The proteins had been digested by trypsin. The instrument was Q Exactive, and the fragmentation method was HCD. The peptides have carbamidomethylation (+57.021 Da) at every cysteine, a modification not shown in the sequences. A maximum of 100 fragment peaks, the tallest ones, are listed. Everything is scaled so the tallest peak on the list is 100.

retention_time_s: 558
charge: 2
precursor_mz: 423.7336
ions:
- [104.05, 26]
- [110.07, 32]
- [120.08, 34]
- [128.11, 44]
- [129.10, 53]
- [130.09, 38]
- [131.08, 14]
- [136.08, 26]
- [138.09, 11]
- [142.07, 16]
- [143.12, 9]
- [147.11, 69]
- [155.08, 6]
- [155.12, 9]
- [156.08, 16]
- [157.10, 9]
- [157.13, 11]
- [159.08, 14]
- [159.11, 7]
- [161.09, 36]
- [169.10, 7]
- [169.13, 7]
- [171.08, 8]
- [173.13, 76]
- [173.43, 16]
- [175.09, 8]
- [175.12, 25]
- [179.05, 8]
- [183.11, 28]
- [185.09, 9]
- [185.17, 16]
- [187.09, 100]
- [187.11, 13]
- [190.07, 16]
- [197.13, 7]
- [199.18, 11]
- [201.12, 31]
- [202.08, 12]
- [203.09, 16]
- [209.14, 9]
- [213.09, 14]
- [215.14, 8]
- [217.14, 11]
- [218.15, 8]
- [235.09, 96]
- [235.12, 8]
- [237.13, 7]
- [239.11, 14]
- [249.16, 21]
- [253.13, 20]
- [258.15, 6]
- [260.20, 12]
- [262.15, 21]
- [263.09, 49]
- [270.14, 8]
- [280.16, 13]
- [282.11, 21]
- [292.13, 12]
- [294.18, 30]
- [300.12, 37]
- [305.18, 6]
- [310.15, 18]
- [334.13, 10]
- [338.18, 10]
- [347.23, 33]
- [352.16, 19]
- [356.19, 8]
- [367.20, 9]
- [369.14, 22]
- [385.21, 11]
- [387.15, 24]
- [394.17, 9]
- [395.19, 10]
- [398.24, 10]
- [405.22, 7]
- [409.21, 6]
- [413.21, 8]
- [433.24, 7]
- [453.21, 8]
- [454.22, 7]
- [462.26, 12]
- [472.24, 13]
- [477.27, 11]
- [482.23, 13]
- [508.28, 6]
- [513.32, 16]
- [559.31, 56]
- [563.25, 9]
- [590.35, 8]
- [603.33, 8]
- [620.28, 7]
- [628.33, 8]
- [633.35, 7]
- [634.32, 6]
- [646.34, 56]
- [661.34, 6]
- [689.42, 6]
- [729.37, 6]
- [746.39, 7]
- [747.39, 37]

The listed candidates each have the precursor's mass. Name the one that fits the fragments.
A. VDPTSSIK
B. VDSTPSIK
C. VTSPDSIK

Candidate C.

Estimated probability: 0.99
Assignments: [(129.10, "y_1-H2O"), (130.09, "y_1-NH3"), (147.11, "y_1"), (173.13, "a_2"), (183.11, "b_2-H2O"), (201.12, "b_2"), (260.20, "y_2"), (270.14, "b_3-H2O"), (280.16, "y_5++"), (282.11, "SPD-H2O internal"), (300.12, "SPD internal"), (347.23, "y_3"), (367.20, "b_4-H2O"), (385.21, "b_4"), (387.15, "SPDS internal"), (413.21, "PDSI internal"), (462.26, "y_4"), (482.23, "b_5-H2O"), (559.31, "y_5"), (628.33, "y_6-H2O"), (646.34, "y_6"), (729.37, "y_7-H2O"), (747.39, "y_7")]